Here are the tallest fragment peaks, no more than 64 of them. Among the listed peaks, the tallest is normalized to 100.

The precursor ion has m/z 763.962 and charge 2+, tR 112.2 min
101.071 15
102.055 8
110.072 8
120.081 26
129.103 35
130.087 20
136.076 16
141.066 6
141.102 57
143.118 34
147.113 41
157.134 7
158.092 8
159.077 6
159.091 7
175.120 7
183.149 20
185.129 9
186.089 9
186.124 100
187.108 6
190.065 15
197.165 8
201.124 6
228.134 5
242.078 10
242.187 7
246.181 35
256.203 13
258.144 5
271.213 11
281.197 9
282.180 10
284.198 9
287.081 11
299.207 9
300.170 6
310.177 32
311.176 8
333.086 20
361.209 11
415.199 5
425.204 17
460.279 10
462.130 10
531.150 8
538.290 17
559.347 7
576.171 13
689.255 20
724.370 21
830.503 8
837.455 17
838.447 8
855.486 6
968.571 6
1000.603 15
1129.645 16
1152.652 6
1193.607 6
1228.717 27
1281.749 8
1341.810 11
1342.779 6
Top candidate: [+57.0215]-KLVEGLSALVVDVK
P(correct): 85%
Alternatives: K[+57.0215]LVEGLSALVVDVK (confidence 5%)
The fragments leave the site open.
PTMs: carbamidomethylation on the N-terminus | Intensity explained: 44% | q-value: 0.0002 | Protein: Thymidine phosphorylase (TYMP, P19971) | Measured neutral mass: 1525.909 Da | Residues the ladder does not order: G5-L6, S7-A8
Assigned peaks for the leading candidate: 147.11 [y1 +K], 246.18 [y2 +V], 361.21 [y3 +D], 460.28 [y4 +V], 559.35 [y5 +V], 830.50 [y8 +SAL], 1000.60 [y10 +GL], 1129.65 [y11 +E], 1228.72 [y12 +V], 1341.81 [y13 +L], 186.12 [b1 +[+57.0215]-K], 299.21 [b2 +L], 855.49 [b8], 968.57 [b9 +L], 1281.75 [b12 +VVD], 129.10 [y1-18], 130.09 [y1-17], 281.20 [b2-18], 282.18 [b2-17], 271.21 [a2], 258.14 [internal GLS], 284.20 [internal ALV], 102.06 [imm E]

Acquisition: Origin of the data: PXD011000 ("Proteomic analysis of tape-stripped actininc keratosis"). The analysed material came from Homo sapiens. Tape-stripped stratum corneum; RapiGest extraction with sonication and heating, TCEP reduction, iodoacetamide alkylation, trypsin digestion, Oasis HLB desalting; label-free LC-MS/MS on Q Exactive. Experimental condition: material: skin stratum corneum (tape strip); clinical group: actinic keratosis lesion. The peptides come from proteins digested with trypsin. MS2 spectra: HCD, acquired on Q Exactive.